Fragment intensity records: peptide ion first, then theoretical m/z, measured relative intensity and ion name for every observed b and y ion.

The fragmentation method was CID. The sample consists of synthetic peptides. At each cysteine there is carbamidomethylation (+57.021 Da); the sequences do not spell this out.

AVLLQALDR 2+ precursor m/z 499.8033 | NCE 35
Peak: 171.11 / 0.25 [b2], Peak: 237.64 / 0.05 [y4^2+], Peak: 284.20 / 0.45 [b3], Peak: 290.15 / 0.30 [y2], Peak: 301.67 / 0.08 [y5^2+], Peak: 358.21 / 0.05 [y6^2+]
Peak: 397.28 / 0.45 [b4], Peak: 403.23 / 0.30 [y3], Peak: 414.75 / 1.00 [y7^2+], Peak: 464.28 / 0.48 [y8^2+], Peak: 474.27 / 0.48 [y4], Peak: 525.34 / 0.30 [b5]
Peak: 596.38 / 0.15 [b6], Peak: 602.33 / 0.85 [y5], Peak: 709.46 / 0.30 [b7], Peak: 715.41 / 0.60 [y6], Peak: 824.49 / 0.05 [b8], Peak: 828.49 / 0.77 [y7]

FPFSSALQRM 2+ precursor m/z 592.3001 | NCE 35
Peak: 245.13 / 0.23 [b2], Peak: 306.16 / 0.08 [y2], Peak: 392.20 / 0.10 [b3], Peak: 434.22 / 0.22 [y3], Peak: 470.24 / 0.09 [y8^2+], Peak: 479.23 / 0.12 [b4]
Peak: 517.77 / 0.37 [b9^2+], Peak: 518.77 / 1.00 [y9^2+], Peak: 547.30 / 0.26 [y4], Peak: 566.26 / 0.05 [b5], Peak: 618.34 / 0.21 [y5], Peak: 637.30 / 0.05 [b6]
Peak: 705.37 / 0.39 [y6], Peak: 750.38 / 0.05 [b7], Peak: 792.40 / 0.54 [y7], Peak: 878.44 / 0.03 [b8], Peak: 939.47 / 0.57 [y8], Peak: 1034.54 / 0.02 [b9]
Peak: 1036.52 / 0.06 [y9]

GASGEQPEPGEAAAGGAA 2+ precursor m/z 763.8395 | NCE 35
Peak: 275.14 / 0.04 [y4], Peak: 346.17 / 0.06 [y5], Peak: 402.16 / 0.14 [b5], Peak: 417.21 / 0.06 [y6], Peak: 488.25 / 0.11 [y7], Peak: 530.22 / 0.50 [b6]
Peak: 617.29 / 0.04 [y8], Peak: 627.27 / 0.08 [b7], Peak: 674.31 / 0.11 [y9], Peak: 756.32 / 0.12 [b8], Peak: 771.36 / 0.53 [y10], Peak: 853.37 / 0.02 [b9]
Peak: 900.41 / 0.03 [y11], Peak: 910.39 / 0.05 [b10], Peak: 997.46 / 1.00 [y12], Peak: 1039.43 / 0.21 [b11], Peak: 1110.47 / 0.13 [b12], Peak: 1125.52 / 0.35 [y13]
Peak: 1181.51 / 0.16 [b13], Peak: 1252.54 / 0.17 [b14], Peak: 1254.56 / 0.01 [y14], Peak: 1309.57 / 0.04 [b15], Peak: 1311.58 / 0.05 [y15], Peak: 1366.59 / 0.04 [b16]

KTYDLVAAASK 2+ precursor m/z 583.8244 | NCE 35
Peak: 230.15 / 0.05 [b2], Peak: 234.14 / 0.10 [y2], Peak: 305.18 / 0.08 [y3], Peak: 376.22 / 0.11 [y4], Peak: 393.21 / 0.02 [b3], Peak: 447.26 / 0.24 [y5]
Peak: 508.24 / 0.23 [b4], Peak: 546.32 / 0.19 [y6], Peak: 621.32 / 0.06 [b5], Peak: 659.41 / 0.44 [y7], Peak: 720.39 / 0.10 [b6], Peak: 774.44 / 0.24 [y8]
Peak: 791.43 / 0.06 [b7], Peak: 862.47 / 0.08 [b8], Peak: 933.50 / 0.13 [b9], Peak: 937.50 / 0.61 [y9], Peak: 1020.54 / 0.23 [b10], Peak: 1038.55 / 1.00 [y10]

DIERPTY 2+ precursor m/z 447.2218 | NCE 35
Peak: 182.08 / 0.30 [y1], Peak: 229.12 / 0.44 [b2], Peak: 268.64 / 0.03 [y4^2+], Peak: 283.13 / 0.05 [y2], Peak: 333.17 / 0.01 [y5^2+], Peak: 356.68 / 0.14 [b6^2+]
Peak: 358.16 / 0.05 [b3], Peak: 380.18 / 0.16 [y3], Peak: 514.26 / 0.19 [b4], Peak: 536.28 / 0.19 [y4], Peak: 611.31 / 0.03 [b5], Peak: 665.33 / 1.00 [y5]
Peak: 712.36 / 0.42 [b6]

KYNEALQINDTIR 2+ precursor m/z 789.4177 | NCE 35
Peak: 288.20 / 0.03 [y2], Peak: 292.17 / 0.05 [b2], Peak: 360.19 / 0.02 [b6^2+], Peak: 389.25 / 0.49 [y3], Peak: 406.21 / 0.03 [b3], Peak: 424.22 / 0.01 [b7^2+]
Peak: 486.78 / 0.01 [y8^2+], Peak: 504.28 / 0.12 [y4], Peak: 535.25 / 0.11 [b4], Peak: 537.78 / 0.01 [b9^2+], Peak: 586.82 / 0.02 [y10^2+], Peak: 606.29 / 0.14 [b5]
Peak: 618.32 / 0.61 [y5], Peak: 643.84 / 0.03 [y11^2+], Peak: 645.82 / 0.02 [b11^2+], Peak: 702.36 / 0.12 [b12^2+], Peak: 719.37 / 0.35 [b6], Peak: 725.37 / 0.32 [y12^2+]
Peak: 731.40 / 0.79 [y6], Peak: 847.43 / 0.18 [b7], Peak: 859.46 / 0.92 [y7], Peak: 960.51 / 0.27 [b8], Peak: 972.55 / 1.00 [y8], Peak: 1043.58 / 0.90 [y9]
Peak: 1074.56 / 0.08 [b9], Peak: 1172.63 / 0.37 [y10], Peak: 1189.58 / 0.45 [b10], Peak: 1286.67 / 0.61 [y11], Peak: 1290.63 / 0.04 [b11], Peak: 1403.72 / 0.11 [b12]
Peak: 1449.73 / 0.40 [y12]

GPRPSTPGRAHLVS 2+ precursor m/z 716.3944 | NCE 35
Peak: 311.18 / 0.26 [b3], Peak: 453.75 / 0.13 [b9^2+], Peak: 455.26 / 0.03 [y4], Peak: 495.27 / 0.03 [b5], Peak: 512.78 / 0.03 [y10^2+], Peak: 526.30 / 0.05 [y5]
Peak: 557.80 / 0.13 [b11^2+], Peak: 596.32 / 0.08 [b6], Peak: 614.34 / 0.31 [b12^2+], Peak: 639.36 / 0.15 [y12^2+], Peak: 663.87 / 1.00 [b13^2+], Peak: 687.88 / 0.10 [y13^2+]
Peak: 693.37 / 0.03 [b7], Peak: 836.47 / 0.15 [y8], Peak: 906.49 / 0.05 [b9], Peak: 937.52 / 0.05 [y9], Peak: 1121.61 / 0.72 [y11]

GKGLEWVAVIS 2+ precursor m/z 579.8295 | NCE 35
Peak: 186.12 / 0.02 [b2], Peak: 219.13 / 0.28 [y2], Peak: 318.20 / 0.02 [y3], Peak: 356.23 / 0.04 [b4], Peak: 389.24 / 0.12 [y4], Peak: 421.23 / 0.02 [b8^2+]
Peak: 470.77 / 0.27 [b9^2+], Peak: 485.27 / 0.13 [b5], Peak: 488.31 / 0.04 [y5], Peak: 527.31 / 0.77 [b10^2+], Peak: 551.32 / 0.31 [y10^2+], Peak: 671.35 / 0.10 [b6]
Peak: 674.39 / 0.07 [y6], Peak: 770.42 / 0.26 [b7], Peak: 803.43 / 0.02 [y7], Peak: 841.46 / 0.11 [b8], Peak: 940.53 / 1.00 [b9], Peak: 1053.61 / 0.05 [b10]

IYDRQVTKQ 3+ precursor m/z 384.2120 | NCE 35
Peak: 147.08 / 0.03 [y1], Peak: 277.15 / 0.09 [b2], Peak: 338.67 / 0.02 [b5^2+], Peak: 376.22 / 0.14 [y3], Peak: 437.74 / 1.00 [y7^2+], Peak: 475.29 / 0.02 [y4]
Peak: 502.78 / 0.03 [b8^2+], Peak: 519.27 / 0.99 [y8^2+]

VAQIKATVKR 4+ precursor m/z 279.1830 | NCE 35
Peak: 270.68 / 0.01 [b5^2+], Peak: 315.21 / 0.04 [y8^3+], Peak: 338.89 / 1.00 [y9^3+], Peak: 408.28 / 0.05 [y7^2+]